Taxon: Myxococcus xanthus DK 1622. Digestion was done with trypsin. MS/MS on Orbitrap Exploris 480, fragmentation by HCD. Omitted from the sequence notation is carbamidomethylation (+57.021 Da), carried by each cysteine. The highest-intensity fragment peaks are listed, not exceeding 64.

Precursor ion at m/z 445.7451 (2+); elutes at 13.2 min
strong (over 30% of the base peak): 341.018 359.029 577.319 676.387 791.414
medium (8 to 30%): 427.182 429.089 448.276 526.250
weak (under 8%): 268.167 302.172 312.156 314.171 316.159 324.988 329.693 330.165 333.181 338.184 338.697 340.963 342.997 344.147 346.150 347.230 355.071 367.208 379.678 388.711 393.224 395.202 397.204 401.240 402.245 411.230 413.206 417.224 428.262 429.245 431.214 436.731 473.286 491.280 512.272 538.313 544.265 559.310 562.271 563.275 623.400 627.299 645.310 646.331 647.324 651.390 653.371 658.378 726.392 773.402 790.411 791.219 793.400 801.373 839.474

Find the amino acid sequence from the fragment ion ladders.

Neutral precursor mass: 889.476 Da, from m/z 445.7451 at charge 2+.

y ions, from the C-terminus, starting at water plus a proton (19.018):
y ion 347.230: +328.212 = residues not identified by this step
y ion 448.276: +101.046 = T
y ion 577.319: +129.043 = E
y ion 676.387: +99.068 = V
y ion 791.414: +115.027 = D
MH+ exceeds the last y ion by 99.07, corresponding to V

b-ion ladder, read starting at the N-terminus, from a single proton (1.007):
b ion 314.171: +313.164 = residues not identified by this step
b ion 544.265: +230.094 = maybe E + T, or M + V; order not shown
What remains between the final b ion and the whole peptide (MH+, less water)? 328.21 = residues not identified by this step

From these steps alone: VDVET[328.212 Da].

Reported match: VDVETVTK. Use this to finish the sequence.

The gap of 328.212 is VTK, calculated 328.211.
Peptide mass: 889.476 Da (calculated).

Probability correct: 0.99
Marked peaks: [(302.17, "internal-TVT"), (312.16, "internal-VET-H2O"), (314.17, "b3"), (329.69, "y6-H2O^2+"), (330.17, "internal-VET"), (338.70, "y6^2+"), (344.15, "internal-DVE"), (347.23, "y3"), (431.21, "internal-ETVT"), (448.28, "y4"), (526.25, "b5-H2O"), (544.27, "b5"), (559.31, "y5-H2O"), (577.32, "y5"), (658.38, "y6-H2O"), (676.39, "y6"), (773.40, "y7-H2O"), (791.41, "y7")]